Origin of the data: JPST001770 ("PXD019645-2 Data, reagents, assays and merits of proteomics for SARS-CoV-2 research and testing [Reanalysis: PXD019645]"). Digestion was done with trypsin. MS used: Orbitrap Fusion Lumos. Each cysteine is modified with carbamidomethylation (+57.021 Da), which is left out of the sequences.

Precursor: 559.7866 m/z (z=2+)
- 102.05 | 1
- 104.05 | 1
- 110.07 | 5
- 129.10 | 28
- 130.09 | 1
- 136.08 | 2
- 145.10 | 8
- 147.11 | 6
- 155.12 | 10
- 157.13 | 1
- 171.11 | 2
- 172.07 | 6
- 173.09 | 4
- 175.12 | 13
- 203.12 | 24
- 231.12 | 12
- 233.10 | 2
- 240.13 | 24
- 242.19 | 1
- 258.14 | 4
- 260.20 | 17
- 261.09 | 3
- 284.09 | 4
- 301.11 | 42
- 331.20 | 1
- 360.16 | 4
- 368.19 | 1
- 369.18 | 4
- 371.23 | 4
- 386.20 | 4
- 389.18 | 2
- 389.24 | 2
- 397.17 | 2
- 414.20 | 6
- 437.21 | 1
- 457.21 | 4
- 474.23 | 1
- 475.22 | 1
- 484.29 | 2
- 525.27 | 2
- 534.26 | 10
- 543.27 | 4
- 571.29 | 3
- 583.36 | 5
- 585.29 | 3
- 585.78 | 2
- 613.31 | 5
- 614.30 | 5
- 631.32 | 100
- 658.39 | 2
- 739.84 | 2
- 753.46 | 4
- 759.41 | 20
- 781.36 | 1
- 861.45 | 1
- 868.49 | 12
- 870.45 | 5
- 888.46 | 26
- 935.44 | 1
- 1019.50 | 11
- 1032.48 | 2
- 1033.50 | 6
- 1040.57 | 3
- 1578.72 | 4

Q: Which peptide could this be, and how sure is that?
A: VMEKPPFDR
Reliability: near certain, 99%

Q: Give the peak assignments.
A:
ion	m/z
Imm-E	102.05
Imm-M	104.05
y1	175.12
a2	203.12
b2	231.12
int. ME-CO	233.10
int. EK-H2O	240.13
int. EK	258.14
int. ME	261.09
b3	360.16
int. MEK	389.18
y3	437.21
int. PPFD	457.21
y4	534.26
y5-H2O	613.31
y5-NH3	614.30
y5	631.32
y6	759.41
y7-H2O	870.45
y7	888.46
y8	1019.50

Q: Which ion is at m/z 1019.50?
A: m/z 1019.50 is labelled y8, which refers to the last 8 residues (MEKPPFDR), charge 1+.